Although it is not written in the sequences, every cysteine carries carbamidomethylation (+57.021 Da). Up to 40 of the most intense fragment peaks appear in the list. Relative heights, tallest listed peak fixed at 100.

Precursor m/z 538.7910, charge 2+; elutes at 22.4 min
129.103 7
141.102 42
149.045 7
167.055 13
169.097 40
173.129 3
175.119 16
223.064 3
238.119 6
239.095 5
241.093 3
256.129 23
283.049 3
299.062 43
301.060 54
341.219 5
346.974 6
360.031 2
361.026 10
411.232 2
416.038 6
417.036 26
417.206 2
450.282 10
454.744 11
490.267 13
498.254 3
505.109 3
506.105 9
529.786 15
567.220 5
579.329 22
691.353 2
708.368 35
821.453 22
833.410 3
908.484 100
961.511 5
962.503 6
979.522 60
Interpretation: PASLEEFKR [99%]
Modified residues: none
Monoisotopic mass: 1075.5662 Da
Error: +1.1 ppm
Explained intensity: 66%
Bonds covered: 7 of 8
From protein: Plasmalemma vesicle-associated protein (PLVAP, Q9BX97)
Position in protein: 415-423
Species: Homo sapiens
Measured neutral mass: 1075.567 Da
Peaks accounted for: 141.102 -> a2; 169.097 -> b2; 175.119 -> y1; 238.119 -> b3-H2O; 256.129 -> b3; 411.232 -> y6²⁺; 450.282 -> y3; 454.744 -> y7²⁺; 490.267 -> y8²⁺; 498.254 -> b5; 529.786 -> prec-H2O²⁺; 579.329 -> y4; 708.368 -> y5; 821.453 -> y6; 908.484 -> y7; 961.511 -> y8-H2O; 962.503 -> y8-NH3; 979.522 -> y8

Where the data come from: Origin (species): Homo sapiens. Fragmentation method: HCD.